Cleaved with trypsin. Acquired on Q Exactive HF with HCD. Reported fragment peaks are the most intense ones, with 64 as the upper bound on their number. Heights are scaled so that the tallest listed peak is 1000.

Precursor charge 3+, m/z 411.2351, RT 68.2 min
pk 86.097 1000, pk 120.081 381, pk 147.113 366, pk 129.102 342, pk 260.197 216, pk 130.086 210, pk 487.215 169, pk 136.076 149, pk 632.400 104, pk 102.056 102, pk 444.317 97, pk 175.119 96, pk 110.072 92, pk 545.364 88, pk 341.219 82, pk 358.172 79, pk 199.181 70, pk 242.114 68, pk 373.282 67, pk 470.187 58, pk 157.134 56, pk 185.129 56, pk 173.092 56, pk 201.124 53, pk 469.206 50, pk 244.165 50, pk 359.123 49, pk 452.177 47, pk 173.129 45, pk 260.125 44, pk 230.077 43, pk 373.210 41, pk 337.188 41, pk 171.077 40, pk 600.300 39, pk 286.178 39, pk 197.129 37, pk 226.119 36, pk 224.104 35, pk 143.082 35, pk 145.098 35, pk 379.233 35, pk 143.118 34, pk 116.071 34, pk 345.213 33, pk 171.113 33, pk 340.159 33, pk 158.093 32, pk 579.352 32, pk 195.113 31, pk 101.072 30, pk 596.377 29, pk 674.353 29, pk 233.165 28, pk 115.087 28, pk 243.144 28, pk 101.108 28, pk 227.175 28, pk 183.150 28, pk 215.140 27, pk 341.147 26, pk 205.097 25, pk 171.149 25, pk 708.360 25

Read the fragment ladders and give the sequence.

Neutral mass 1230.683 Da (precursor m/z 411.2351, 3+).

From a start of water plus a proton (19.018), the y ions read from the C-terminal end:
y1 147.113: +128.095 = K
y2 260.197: +113.084 = L/I
y3 373.282: +113.085 = L/I
y4 444.317: +71.035 = A
y5 545.364: +101.047 = T
y6 632.400: +87.036 = S
From the last y ion to the whole peptide (MH+): 599.29 = a stretch that the mass alone does not identify

The b-ion series, read from the N-terminus, with a start of 1.007 (one proton):
b2 243.144: +242.137 = a mass that would fit E + L/I, or K + N
b3 358.172: +115.028 = D
b4 487.215: +129.043 = E
b5 600.300: +113.085 = L/I

So far the sequence reads [242.137]DELSTALLK, with masses in place of the unread parts. I and L are not distinguished.

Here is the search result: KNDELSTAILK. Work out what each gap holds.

Gap 242.137 -> KN (242.138)
The whole peptide comes to 1230.682 Da, against 1230.683 measured.

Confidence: 99%
What each peak is: 86.097 L/I immonium, 101.108 a1, 102.056 E immonium, 129.102 y1-18, 130.086 y1-17, 145.098 int. TA-28, 147.113 y1, 157.134 int. AI-28, 171.077 b3-17^2+, 173.092 int. TA, 173.129 int. LS-28, 185.129 int. AI, 199.181 int. IL-28, 201.124 int. LS, 226.119 b2-17, 227.175 int. IL, 230.077 int. ND, 242.114 int. STA-18, 243.144 b2, 260.125 int. STA, 260.197 y2, 286.178 int. TAI, 340.159 b3-18, 341.147 b3-17, 358.172 b3, 373.210 int. LSTA, 373.282 y3, 444.317 y4, 469.206 b4-18, 470.187 b4-17, 487.215 b4, 545.364 y5, 600.300 b5, 632.400 y6